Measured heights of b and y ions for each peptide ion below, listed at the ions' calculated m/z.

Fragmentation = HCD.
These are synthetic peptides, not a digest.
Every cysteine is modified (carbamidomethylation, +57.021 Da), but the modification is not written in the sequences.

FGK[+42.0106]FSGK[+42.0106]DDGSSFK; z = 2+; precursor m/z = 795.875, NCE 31
[
147.113|6 "y1"
205.097|3 "b2"
294.181|7 "y2"
375.203|100 "b3"
381.213|8 "y3"
468.245|6 "y4"
522.271|4 "b4"
525.267|29 "y5"
608.778|2 "y11^2"
609.303|2 "b5"
640.294|25 "y6"
693.830|3 "y12^2"
755.321|24 "y7"
925.426|7 "y8"
951.457|1 "b8"
982.448|32 "y9"
1069.480|68 "y10"
1216.548|51 "y11"
1443.675|4 "y13"
]

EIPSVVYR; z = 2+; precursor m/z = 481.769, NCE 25
[
243.134|6 "b2"
338.182|2 "y2"
360.706|100 "y6^2"
437.251|4 "y3"
536.319|4 "y4"
623.351|6 "y5"
720.404|32 "y6"
]

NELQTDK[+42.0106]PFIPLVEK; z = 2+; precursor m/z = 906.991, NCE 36
[
147.113|7 "y1"
244.093|50 "b2"
276.155|14 "y2"
357.177|28 "b3"
375.224|19 "y3"
485.235|3 "b4"
488.308|5 "y4"
585.361|100 "y5"
586.283|1 "b5"
698.445|8 "y6"
845.513|2 "y7"
871.416|1 "b7"
942.566|25 "y8"
1112.671|5 "y9"
1227.698|2 "y10"
1328.746|3 "y11"
]

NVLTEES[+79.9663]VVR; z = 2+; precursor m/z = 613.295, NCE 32
[
175.119|34 "y1"
214.119|100 "b2"
274.187|13 "y2"
327.203|30 "b3"
373.256|12 "y3"
428.250|5 "b4"
450.197|4 "y7^2"
506.739|4 "y8^2"
540.254|6 "y4"
669.297|5 "y5"
798.339|11 "y6"
899.387|63 "y7"
1012.471|62 "y8"
]

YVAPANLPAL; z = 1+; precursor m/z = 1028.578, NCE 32
[
203.139|6 "y2"
263.139|38 "b2"
300.192|100 "y3"
334.176|23 "b3"
413.276|27 "y4"
431.229|9 "b4"
502.266|7 "b5"
616.309|21 "b6"
695.409|33 "y7"
729.393|52 "b7"
766.446|14 "y8"
]

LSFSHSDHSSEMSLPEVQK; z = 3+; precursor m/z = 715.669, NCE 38
[
147.113|24 "y1"
201.123|26 "b2"
275.171|27 "y2"
300.671|6 "y5^2"
374.240|34 "y3"
456.204|14 "b8^2"
499.720|7 "b9^2"
503.282|7 "y4"
543.236|9 "b10^2"
572.283|5 "b5"
600.335|100 "y5"
607.757|25 "b11^2"
673.278|10 "b12^2"
713.419|9 "y6"
716.794|9 "b13^2"
774.342|12 "b7"
800.451|17 "y7"
911.401|10 "b8"
931.492|12 "y8"
1060.534|3 "y9"
1085.465|2 "b10"
1147.566|3 "y10"
1214.507|8 "b11"
1345.548|2 "b12"
1432.580|3 "b13"
]

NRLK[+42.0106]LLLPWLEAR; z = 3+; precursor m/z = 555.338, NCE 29
[
246.156|6 "y2"
277.674|7 "b4^2"
334.216|10 "b5^2"
337.685|2 "y5^2"
375.199|4 "y3"
386.211|59 "y6^2"
390.758|13 "b6^2"
442.753|4 "y7^2"
447.300|3 "b7^2"
488.283|18 "y4"
554.341|8 "b4"
667.425|33 "b5"
674.362|17 "y5"
771.415|100 "y6"
780.509|55 "b6"
884.499|7 "y7"
893.593|39 "b7"
]

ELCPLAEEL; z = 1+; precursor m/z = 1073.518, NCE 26
[
243.134|2 "b2"
261.145|2 "y2"
403.165|21 "b3"
461.224|2 "y4"
500.217|5 "b4"
613.301|16 "b5"
671.361|100 "y6"
684.339|31 "b6"
813.381|32 "b7"
831.392|25 "y7"
942.424|21 "b8"
]

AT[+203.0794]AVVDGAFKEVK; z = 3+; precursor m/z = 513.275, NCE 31
[
147.113|17 "y1"
246.181|24 "y2"
375.224|7 "y3"
389.727|4 "y7^2"
447.240|6 "y8^2"
496.774|21 "y9^2"
503.319|11 "y4"
546.308|27 "y10^2"
581.827|34 "y11^2"
650.387|11 "y5"
721.424|5 "y6"
778.446|44 "y7"
893.473|80 "y8"
992.541|100 "y9"
1091.609|21 "y10"
1162.647|15 "y11"
]

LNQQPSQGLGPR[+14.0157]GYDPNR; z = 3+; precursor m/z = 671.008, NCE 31
[
175.119|3 "y1"
228.134|6 "b2"
356.193|9 "b3"
386.215|42 "y3"
484.251|3 "b4"
523.262|3 "y9^2"
608.315|6 "y11^2"
672.344|2 "y12^2"
715.860|5 "y13^2"
755.892|5 "b14^2"
764.387|100 "y14^2"
828.416|14 "y15^2"
892.445|9 "y16^2"
949.467|1 "y17^2"
1045.517|1 "y9"
]

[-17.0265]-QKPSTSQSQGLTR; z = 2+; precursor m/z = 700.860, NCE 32
[
175.119|4 "y1"
240.134|9 "b2"
276.167|3 "y2"
337.187|2 "b3"
424.219|2 "b4"
446.272|5 "y4"
489.254|2 "y9^2"
525.267|3 "b5"
563.280|3 "b11^2"
574.331|3 "y5"
581.297|100 "y11^2"
661.363|10 "y6"
740.357|1 "b7"
789.421|6 "y7"
876.453|17 "y8"
977.501|8 "y9"
1064.533|8 "y10"
1161.586|8 "y11"
]